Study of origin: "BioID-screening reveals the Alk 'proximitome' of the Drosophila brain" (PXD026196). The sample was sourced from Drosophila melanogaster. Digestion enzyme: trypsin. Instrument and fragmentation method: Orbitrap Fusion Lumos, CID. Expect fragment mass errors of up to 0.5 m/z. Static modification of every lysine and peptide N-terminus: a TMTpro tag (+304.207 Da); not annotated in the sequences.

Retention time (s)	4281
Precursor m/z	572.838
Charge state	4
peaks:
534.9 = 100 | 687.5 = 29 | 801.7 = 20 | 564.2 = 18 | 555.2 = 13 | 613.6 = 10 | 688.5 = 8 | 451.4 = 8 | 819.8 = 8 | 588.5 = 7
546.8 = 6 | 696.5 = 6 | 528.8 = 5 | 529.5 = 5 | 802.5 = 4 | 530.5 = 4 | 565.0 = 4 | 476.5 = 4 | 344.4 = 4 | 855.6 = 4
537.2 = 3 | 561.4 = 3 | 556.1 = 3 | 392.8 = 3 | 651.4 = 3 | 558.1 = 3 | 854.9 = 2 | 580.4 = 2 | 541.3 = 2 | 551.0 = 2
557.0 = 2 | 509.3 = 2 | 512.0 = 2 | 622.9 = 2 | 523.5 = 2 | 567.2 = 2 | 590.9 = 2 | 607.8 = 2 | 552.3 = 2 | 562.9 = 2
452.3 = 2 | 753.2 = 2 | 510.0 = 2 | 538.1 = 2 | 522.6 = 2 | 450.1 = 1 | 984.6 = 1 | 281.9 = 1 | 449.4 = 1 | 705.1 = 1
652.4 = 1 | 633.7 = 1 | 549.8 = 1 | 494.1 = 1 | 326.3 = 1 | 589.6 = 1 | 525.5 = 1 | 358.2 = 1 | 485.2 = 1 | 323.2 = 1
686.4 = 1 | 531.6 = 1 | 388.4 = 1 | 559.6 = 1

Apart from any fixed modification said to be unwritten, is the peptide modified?
Yes, record oxidation on M7.

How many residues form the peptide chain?
Number of residues: 15.

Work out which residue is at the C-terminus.
Lysine (K).

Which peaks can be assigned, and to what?
y1 = 451.4, y2 = 580.4, y3 = 651.4, y8++ = 622.9, y11++ = 801.7, y11+++ = 534.9, b3 = 588.5, b4 = 687.5, b12++ = 819.8, y1 isotope = 452.3, b3 isotope = 589.6, y3 isotope = 652.4, b4 isotope = 688.5

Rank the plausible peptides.
LLGVPIM(+15.99)VQHTQAEK (0.99)

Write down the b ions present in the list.
b3, b4 and b12.

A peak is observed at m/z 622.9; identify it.
m/z 622.9 is y8++: the last 8 residues (VQHTQAEK), charge 2+.